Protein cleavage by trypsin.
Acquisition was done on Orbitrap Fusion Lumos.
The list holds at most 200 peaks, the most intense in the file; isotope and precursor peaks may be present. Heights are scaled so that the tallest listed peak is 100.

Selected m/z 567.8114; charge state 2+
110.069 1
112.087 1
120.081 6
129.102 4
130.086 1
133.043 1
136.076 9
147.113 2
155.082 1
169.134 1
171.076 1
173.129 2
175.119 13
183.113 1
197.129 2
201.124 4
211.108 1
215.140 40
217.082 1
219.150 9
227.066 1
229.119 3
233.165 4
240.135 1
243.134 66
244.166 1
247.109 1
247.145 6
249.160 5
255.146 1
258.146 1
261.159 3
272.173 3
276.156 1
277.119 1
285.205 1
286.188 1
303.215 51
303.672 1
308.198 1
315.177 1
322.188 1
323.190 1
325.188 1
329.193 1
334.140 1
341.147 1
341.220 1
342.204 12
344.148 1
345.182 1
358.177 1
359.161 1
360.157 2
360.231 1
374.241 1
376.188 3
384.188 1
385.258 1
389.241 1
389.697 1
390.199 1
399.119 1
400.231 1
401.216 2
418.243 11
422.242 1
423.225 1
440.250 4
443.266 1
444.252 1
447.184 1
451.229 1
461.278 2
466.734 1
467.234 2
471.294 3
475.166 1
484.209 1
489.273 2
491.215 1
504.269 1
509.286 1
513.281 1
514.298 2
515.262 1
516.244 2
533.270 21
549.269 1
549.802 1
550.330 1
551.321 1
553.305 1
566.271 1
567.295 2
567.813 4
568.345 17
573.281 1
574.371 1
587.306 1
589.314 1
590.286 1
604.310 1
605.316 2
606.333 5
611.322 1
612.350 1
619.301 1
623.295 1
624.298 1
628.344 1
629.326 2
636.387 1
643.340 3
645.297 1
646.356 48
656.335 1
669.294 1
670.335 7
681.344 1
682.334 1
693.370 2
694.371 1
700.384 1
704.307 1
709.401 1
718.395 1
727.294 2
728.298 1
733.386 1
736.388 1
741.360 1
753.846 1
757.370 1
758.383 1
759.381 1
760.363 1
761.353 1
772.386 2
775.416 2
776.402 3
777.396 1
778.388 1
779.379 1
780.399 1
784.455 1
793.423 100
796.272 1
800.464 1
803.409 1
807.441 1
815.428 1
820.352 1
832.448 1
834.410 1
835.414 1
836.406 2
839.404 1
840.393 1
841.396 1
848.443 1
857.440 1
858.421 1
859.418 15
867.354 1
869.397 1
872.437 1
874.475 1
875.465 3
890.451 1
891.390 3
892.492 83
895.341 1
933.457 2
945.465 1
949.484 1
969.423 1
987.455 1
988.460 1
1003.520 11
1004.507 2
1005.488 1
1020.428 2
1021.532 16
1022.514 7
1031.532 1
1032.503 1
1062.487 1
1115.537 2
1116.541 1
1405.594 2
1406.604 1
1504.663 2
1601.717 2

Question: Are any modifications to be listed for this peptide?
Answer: None to report.

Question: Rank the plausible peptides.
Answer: LEVFIDDKR - 99%

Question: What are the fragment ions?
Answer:
- 175.119: y1
- 303.215: y2
- 418.243: y3
- 533.270: y4
- 646.356: y5
- 793.423: y6
- 892.492: y7
- 1021.532: y8
- 243.134: b2
- 342.204: b3
- 489.273: b4
- 285.205: y2-18
- 286.188: y2-17
- 400.231: y3-18
- 401.216: y3-17
- 515.262: y4-18
- 516.244: y4-17
- 628.344: y5-18
- 629.326: y5-17
- 775.416: y6-18
- 776.402: y6-17
- 874.475: y7-18
- 875.465: y7-17
- 1003.520: y8-18
- 1004.507: y8-17
- 215.140: a2
- 461.278: a4
- 567.813: parent(2+)
- 201.124: internal EV-28
- 211.108: internal EV-18
- 219.150: internal VF-28
- 229.119: internal EV
- 233.165: internal FI-28
- 247.145: internal VF
- 261.159: internal FI
- 344.148: internal IDD
- 358.177: internal EVF-18
- 360.231: internal VFI
- 376.188: internal EVF
- 491.215: internal FIDD
- 112.087: imm(R-17)
- 120.081: imm(F)
Probably mixed in: LYSEEELPR/2 at m/z 568.29, with y2 272.173, y3 385.258, y4 514.298, y5 643.340, y6 772.386, y7 859.418